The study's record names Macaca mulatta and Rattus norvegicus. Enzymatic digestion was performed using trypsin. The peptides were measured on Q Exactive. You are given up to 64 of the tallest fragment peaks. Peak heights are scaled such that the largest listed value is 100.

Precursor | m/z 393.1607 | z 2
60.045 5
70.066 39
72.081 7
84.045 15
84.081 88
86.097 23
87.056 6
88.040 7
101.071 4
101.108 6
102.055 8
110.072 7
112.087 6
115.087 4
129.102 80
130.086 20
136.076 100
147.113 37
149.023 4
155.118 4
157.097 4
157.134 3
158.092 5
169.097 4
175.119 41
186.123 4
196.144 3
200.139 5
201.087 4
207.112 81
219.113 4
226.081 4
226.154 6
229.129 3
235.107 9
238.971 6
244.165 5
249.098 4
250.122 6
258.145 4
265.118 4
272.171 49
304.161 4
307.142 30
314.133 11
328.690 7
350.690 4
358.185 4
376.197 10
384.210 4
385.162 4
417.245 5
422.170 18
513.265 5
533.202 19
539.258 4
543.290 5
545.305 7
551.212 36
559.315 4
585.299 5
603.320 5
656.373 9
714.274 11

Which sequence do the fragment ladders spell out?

Given a precursor m/z of 393.1607 and a charge of 2+, the neutral mass equals 784.307 Da.

y series read C-terminus first; origin at water plus a proton (19.018):
y1 147.113: +128.095 = K
y2 250.122: +103.009 = C
y3 307.142: +57.020 = G
y4 422.170: +115.028 = D
y5 551.212: +129.042 = E
y6 714.274: +163.062 = Y
Last y -> MH+ (whole peptide): 71.04 = A

Answer: the peptide is AYEDGCK, with calculated mass 784.306 Da.

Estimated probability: 99%
What each peak is: imm(E-H2O) = 84.045 | imm(K-NH3) = 84.081 | imm(D) = 88.040 | imm(K) = 101.108 | imm(E) = 102.055 | y1-H2O = 129.102 | y1-NH3 = 130.086 | imm(Y) = 136.076 | y1 = 147.113 | a2 = 207.112 | b2 = 235.107 | y2 = 250.122 | y3 = 307.142 | y4 = 422.170 | y5-H2O = 533.202 | y5 = 551.212 | y6 = 714.274